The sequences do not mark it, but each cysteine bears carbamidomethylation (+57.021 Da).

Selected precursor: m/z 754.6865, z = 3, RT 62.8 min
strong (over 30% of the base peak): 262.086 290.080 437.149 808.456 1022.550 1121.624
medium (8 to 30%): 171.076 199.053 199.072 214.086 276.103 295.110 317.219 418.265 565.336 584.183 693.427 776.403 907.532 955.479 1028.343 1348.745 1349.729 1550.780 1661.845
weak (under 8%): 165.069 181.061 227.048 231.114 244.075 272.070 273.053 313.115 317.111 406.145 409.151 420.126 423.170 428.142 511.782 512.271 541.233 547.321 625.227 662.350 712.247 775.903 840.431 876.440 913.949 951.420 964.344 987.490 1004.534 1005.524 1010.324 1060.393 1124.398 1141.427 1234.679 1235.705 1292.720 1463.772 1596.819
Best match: CEFM[Oxidation]QSDGGLVDVDKFTGLK
Match confidence: 99%
Elemental formula: C97H152N24O34S2; Matched intensity: 76%; Backbone bonds with an ion: 15 of 19; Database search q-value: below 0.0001; From protein: 5-oxoprolinase (SMACR_03136, A0A8S8ZXX1); Residues: 295-314; Order not fixed by the main ion series: C1-E2, G18-K20
Assigned peaks: 262.09: a2, 272.07: b2-H2O, 276.10: M[Oxidation]Q internal, 290.08: b2, 295.11: FM[Oxidation] internal, 317.11: SDGG internal, 317.22: y3, 409.15: a3, 418.27: y4, 423.17: FM[Oxidation]Q internal, 437.15: b3, 511.78: y9 2+, 547.32: y5-H2O, 565.34: y5, 584.18: b4, 693.43: y6, 712.25: b5, 775.90: y15 2+, 808.46: y7, 907.53: y8, 964.34: b9-CH4SO, 1004.53: y9-H2O, 1005.52: y9-NH3, 1010.32: b9-H2O, 1022.55: y9, 1028.34: b9, 1121.62: y10, 1124.40: b10-NH3, 1141.43: b10, 1348.75: y13, 1463.77: y14, 1661.85: y16-NH3

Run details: Taxon: Sordaria macrospora. The sample: strain: R19027 (wild type); genotype: wild type; genome: PRJNA391581; material: mycelium; time: 7 days; medium: BMM liquid medium; method: trypsin digestion, pH 8. Digestion protease: trypsin.